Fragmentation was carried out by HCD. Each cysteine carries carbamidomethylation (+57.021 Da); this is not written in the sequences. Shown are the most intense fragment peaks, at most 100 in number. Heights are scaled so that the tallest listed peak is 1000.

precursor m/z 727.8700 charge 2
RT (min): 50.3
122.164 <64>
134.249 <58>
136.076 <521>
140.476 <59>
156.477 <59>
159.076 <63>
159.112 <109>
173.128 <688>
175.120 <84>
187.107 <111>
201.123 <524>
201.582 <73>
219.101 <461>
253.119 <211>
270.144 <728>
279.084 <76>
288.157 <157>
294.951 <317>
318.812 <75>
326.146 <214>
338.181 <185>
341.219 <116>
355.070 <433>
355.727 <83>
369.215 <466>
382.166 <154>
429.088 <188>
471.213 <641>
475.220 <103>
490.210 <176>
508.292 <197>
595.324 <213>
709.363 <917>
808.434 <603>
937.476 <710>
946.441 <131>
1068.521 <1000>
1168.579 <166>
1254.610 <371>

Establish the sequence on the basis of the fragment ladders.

Precursor m/z 727.8700, charge 2+, neutral mass 1453.725 Da.

Reading the y ions from the C-terminus, with water plus a proton (19.018) as the start:
y1 175.120: +156.102 = R
y2 338.181: +163.061 = Y
y4 508.292: +170.111 = possibly A + V, or G + L/I
y5 595.324: +87.032 = S
y6 709.363: +114.039 = N
y7 808.434: +99.071 = V
y8 937.476: +129.042 = E
y9 1068.521: +131.045 = M
y ion 1254.610: +186.089 = possibly W, or S + V
From: last y ion; to: whole peptide (MH+); difference: 200.12 = possibly L/I + S, or T + V

Reading from the N-terminal end, the b series starts at a proton (1.007):
b2 201.123: +200.116 = possibly L/I + S, or T + V
b3 288.157: +87.034 = S

Across the two ladders, b 288.157 to the complement of y 1068.521: 99.06 = V

What the steps support is [gap 200.116]SVMEVNS[gap 170.111]YR; they leave the rest open.

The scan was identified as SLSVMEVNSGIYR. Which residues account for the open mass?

Gap 200.116 -> SL (200.116)
Gap 170.111 -> GI (170.106)
The peptide's calculated mass is 1453.724 Da.

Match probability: 99%
Assigned peaks:
m/z 1068.521: y9
m/z 709.363: y6
m/z 270.144: b3-H2O
m/z 937.476: y8
m/z 173.128: a2
m/z 808.434: y7
m/z 201.123: b2
m/z 136.076: imm. Y
m/z 369.215: b4-H2O
m/z 1254.610: y11
m/z 595.324: y5
m/z 508.292: y4
m/z 338.181: y2
m/z 288.157: b3
m/z 187.107: internal-SV
m/z 159.112: internal-SV-CO
m/z 175.120: y1